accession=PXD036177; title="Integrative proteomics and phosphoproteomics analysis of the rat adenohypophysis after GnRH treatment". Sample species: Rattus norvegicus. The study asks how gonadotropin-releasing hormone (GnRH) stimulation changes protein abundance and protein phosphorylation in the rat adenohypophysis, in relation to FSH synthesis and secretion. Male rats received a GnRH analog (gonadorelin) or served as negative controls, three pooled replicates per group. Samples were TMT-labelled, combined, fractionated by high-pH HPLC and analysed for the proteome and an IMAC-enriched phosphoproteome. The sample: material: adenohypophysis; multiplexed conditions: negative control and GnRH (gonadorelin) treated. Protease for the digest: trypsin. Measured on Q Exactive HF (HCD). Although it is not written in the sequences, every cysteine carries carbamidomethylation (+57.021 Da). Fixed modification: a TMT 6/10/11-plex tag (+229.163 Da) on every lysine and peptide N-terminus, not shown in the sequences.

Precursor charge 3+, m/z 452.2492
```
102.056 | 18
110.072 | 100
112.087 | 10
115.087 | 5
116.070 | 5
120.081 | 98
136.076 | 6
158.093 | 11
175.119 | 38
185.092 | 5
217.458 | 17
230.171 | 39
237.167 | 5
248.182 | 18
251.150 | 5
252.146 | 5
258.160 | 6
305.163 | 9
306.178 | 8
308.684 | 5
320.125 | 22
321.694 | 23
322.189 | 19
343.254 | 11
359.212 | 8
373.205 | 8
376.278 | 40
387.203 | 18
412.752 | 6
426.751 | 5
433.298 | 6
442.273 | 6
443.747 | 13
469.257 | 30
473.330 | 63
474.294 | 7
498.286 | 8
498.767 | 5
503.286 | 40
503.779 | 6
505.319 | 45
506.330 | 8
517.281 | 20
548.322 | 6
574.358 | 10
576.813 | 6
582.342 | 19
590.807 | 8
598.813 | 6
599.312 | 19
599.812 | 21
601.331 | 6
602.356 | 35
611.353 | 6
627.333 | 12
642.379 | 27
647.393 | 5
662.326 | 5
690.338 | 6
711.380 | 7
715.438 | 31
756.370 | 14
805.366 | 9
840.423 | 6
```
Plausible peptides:
1. EREELFFR (prob. 0.99)
Mods: only the fixed ones
Monoisotopic mass: 1353.7244 Da
Precursor error: +1.0 ppm
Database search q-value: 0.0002
Precursor neutral mass: 1353.726 Da
Order not shown by the fragments: none
Matched peaks:
102.06: imm(E)
112.09: imm(R-NH3)
120.08: imm(F)
158.09: y(1)-NH3
175.12: y(1)
230.17: intact tag
258.16: b(2)^2+
305.16: y(2)-NH3
322.19: y(2)
359.21: b(1)
387.20: b(4)^2+
443.75: b(5)^2+
469.26: y(3)
498.29: b(2)-NH3
498.77: y(7)^2+
517.28: b(6)^2+
582.34: y(4)
590.81: b(7)^2+
627.33: b(3)-NH3
711.38: y(5)
756.37: b(4)-NH3
840.42: y(6)